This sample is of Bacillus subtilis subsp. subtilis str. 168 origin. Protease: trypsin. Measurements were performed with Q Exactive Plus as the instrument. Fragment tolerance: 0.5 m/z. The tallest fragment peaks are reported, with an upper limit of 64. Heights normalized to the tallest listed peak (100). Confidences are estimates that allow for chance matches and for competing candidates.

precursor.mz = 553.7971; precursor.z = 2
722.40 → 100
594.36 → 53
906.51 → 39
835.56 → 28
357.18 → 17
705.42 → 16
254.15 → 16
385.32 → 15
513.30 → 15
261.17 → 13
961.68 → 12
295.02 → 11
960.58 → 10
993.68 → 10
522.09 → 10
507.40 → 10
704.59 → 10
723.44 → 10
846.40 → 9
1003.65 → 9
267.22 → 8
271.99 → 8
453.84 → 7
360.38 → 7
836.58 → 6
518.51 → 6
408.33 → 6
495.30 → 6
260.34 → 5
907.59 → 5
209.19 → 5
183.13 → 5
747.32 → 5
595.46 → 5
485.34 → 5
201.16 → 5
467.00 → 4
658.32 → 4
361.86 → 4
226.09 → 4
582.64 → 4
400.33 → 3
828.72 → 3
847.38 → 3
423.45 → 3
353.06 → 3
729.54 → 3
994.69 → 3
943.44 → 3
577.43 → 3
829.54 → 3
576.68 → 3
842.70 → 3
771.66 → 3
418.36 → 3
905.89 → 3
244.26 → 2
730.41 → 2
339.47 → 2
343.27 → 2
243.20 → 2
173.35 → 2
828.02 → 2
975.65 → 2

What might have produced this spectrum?
LSAIQSM(ox)VNK
Estimated confidence: 99%

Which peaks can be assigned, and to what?
722.40 is y6 | 594.36 is y5 | 906.51 is y8 | 835.56 is y7 | 357.18 is a4 | 705.42 is y6-NH3 | 254.15 is b3-H2O | 385.32 is b4 | 513.30 is b5 | 261.17 is y2 | 960.58 is b9 | 993.68 is y9 | 507.40 is y4 | 723.44 is y6+i | 846.40 is b8 | 271.99 is b3 | 360.38 is y3 | 836.58 is y7+i | 495.30 is b5-H2O | 907.59 is y8+i | 183.13 is b2-H2O | 747.32 is b7 | 595.46 is y5+i | 201.16 is b2 | 847.38 is b8+i | 729.54 is b7-H2O | 994.69 is y9+i | 943.44 is b9-NH3 | 577.43 is y5-NH3 | 343.27 is y3-NH3 | 243.20 is y2-H2O | 975.65 is y9-H2O

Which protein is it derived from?
Methyl-accepting chemotaxis protein McpC (mcpC, P54576), residues 184 to 193.

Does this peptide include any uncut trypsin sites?
There are none.

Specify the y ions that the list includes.
y2, y3, y4, y5, y6, y7, y8 and y9.

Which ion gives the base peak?
m/z 722.40 is due to y6, that is, the last 6 residues (QSMVNK), charge 1+.